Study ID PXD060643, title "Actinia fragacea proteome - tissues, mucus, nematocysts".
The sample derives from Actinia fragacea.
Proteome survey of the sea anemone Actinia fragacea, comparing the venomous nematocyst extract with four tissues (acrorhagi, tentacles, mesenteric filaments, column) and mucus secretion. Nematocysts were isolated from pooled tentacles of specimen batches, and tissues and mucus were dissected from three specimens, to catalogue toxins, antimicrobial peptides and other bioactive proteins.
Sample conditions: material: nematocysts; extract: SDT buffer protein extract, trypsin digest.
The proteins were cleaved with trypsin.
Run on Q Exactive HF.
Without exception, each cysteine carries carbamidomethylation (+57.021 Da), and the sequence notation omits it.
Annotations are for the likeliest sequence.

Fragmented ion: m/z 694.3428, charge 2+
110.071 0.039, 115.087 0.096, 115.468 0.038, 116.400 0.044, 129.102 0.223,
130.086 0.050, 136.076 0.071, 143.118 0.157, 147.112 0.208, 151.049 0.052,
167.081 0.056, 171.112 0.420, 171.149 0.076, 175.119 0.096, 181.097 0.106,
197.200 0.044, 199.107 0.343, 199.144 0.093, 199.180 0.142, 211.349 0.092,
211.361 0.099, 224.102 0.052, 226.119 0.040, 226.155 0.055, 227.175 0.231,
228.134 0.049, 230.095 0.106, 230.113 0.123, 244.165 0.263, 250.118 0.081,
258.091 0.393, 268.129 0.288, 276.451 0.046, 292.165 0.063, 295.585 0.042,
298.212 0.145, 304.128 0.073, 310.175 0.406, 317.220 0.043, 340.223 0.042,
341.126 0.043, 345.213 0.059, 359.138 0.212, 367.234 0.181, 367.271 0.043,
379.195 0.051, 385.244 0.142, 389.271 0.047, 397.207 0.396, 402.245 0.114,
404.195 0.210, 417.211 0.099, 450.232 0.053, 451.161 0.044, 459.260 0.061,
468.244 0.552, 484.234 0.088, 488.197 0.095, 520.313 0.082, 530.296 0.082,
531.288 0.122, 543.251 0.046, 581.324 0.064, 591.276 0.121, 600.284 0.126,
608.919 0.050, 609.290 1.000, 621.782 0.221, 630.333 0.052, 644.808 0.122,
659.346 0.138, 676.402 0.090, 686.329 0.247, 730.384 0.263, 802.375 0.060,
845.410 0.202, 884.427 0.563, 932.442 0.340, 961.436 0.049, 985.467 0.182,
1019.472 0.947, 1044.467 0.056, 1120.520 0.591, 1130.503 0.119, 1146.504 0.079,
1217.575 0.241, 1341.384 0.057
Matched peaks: y11²⁺ = 609.290, y9 = 1019.472, y10 = 1120.520, b2 = 171.112, y8 = 932.442, y6 = 730.384, y11 = 1217.575, y7 = 845.410, a2 = 143.118, y5 = 659.346, y11-H2O²⁺ = 600.284, y12²⁺ = 644.808, y4 = 531.288, y3 = 402.245, y1 = 175.119, int. PTSSD = 488.197
Peptide candidates:
1. VAPTSSDAQENIR	99%
Monoisotopic mass: 1386.6739 Da | Precursor error: -2.1 ppm | Matched intensity: 36% | Bonds covered: 11 of 12 | Residues the ladder does not order: N11-I12